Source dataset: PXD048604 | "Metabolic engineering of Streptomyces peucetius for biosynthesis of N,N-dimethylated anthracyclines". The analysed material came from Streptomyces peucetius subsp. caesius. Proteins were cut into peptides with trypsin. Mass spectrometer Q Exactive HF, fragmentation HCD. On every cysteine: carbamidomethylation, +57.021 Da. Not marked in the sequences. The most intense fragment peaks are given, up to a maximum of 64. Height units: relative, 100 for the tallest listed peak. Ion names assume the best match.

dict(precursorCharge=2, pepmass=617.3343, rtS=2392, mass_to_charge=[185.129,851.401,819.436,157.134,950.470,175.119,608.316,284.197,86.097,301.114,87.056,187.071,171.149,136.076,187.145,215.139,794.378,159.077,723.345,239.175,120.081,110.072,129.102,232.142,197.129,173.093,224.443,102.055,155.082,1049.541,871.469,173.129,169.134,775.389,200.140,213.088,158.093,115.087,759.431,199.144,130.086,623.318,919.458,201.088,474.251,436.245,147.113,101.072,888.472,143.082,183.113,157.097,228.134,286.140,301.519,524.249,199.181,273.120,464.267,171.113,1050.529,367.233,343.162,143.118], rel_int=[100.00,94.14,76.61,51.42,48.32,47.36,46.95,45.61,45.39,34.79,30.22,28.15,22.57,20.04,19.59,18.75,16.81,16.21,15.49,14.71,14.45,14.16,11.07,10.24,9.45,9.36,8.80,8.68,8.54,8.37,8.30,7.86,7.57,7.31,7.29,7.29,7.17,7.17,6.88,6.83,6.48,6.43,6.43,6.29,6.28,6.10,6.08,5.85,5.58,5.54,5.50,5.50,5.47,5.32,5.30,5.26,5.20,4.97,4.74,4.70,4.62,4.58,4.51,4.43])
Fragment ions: 175.119 -> y(1), 464.267 -> y(4), 608.316 -> y(6), 723.345 -> y(7), 794.378 -> y(8), 851.401 -> y(9), 950.470 -> y(10), 1049.541 -> y(11), 185.129 -> b(2), 284.197 -> b(3), 158.093 -> y(1)-NH3, 157.134 -> a(2), 115.087 -> int AA-CO, 129.102 -> int VG-CO, 143.082 -> int AA, 157.097 -> int VG, 159.077 -> int AD-CO, 171.149 -> int VV-CO, 187.071 -> int AD, 199.144 -> int VV, 228.134 -> int VGA, 301.114 -> int GADG, 343.162 -> int VGAD, 86.097 -> immonium L/I, 120.081 -> immonium F
First choice: ALVVGADGSFAAR (0.99)
Mods: none
Formula: C54H88N16O17
Share of listed intensity explained: 63%
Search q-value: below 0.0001
Precursor neutral mass: 1232.654 Da